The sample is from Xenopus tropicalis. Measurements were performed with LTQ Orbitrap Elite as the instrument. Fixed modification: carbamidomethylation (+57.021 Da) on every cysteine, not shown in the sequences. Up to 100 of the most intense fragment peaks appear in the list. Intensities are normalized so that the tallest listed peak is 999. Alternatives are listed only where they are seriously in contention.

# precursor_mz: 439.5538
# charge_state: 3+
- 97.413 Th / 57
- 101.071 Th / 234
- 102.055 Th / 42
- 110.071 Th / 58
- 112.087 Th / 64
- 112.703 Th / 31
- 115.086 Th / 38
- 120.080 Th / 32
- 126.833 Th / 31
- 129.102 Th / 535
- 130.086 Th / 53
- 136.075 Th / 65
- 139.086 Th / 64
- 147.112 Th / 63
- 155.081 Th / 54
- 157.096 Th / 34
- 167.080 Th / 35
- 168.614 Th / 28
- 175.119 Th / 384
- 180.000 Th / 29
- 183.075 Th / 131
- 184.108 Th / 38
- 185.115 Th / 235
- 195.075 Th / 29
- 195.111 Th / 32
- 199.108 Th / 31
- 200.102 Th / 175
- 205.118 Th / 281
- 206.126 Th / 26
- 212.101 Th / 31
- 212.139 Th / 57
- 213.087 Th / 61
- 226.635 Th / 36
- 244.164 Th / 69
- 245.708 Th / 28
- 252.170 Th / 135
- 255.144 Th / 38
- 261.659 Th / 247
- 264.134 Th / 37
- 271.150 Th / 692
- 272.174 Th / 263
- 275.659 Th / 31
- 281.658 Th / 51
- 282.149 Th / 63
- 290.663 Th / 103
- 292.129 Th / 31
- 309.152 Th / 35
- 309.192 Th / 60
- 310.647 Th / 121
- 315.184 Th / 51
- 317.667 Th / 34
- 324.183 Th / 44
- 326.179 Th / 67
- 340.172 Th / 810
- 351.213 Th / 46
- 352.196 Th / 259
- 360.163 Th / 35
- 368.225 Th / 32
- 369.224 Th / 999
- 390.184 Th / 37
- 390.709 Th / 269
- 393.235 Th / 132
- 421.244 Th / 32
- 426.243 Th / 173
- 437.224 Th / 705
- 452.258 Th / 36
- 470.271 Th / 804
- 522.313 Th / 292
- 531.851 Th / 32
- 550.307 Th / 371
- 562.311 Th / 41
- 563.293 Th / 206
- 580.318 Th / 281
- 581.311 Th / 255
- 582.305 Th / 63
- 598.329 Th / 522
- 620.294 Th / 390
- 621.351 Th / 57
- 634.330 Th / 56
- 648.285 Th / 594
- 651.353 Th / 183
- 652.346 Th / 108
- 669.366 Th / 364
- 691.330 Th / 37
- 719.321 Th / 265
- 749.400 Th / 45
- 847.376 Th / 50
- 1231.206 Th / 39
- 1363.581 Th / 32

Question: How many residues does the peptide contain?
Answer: The peptide is 11 residues long.

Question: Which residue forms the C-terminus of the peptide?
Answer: Residue: arginine (R).

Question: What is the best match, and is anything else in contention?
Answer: RNS[Phospho]PLAQTPPR (99%)

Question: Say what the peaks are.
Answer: 101.071 imm(Q); 112.087 imm(R-NH3); 175.119 y1+; 185.115 y3++; 195.111 internal PP; 199.108 internal TP; 200.102 internal AQ; 226.635 y4-H2O++; 255.144 y2-NH3+; 271.150 b2+; 272.174 y2+; 275.659 b5-H3PO4++; 290.663 y5-H2O++; 326.179 y6-H2O++; 340.172 b3-H3PO4+; 351.213 y3-H2O+; 352.196 y3-NH3+; 360.163 b6++; 369.224 y3+; 437.224 b4-H3PO4+; 452.258 y4-H2O+; 470.271 y4+; 550.307 b5-H3PO4+; 580.318 y5-H2O+; 598.329 y5+; 620.294 a5+; 648.285 b5+; 651.353 y6-H2O+; 652.346 y6-NH3+; 669.366 y6+; 691.330 a6+; 719.321 b6+; 749.400 b7-H3PO4+; 847.376 b7+

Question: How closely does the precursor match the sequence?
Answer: The calculated m/z equals 439.5539; accordingly, the error equals -0.2 ppm.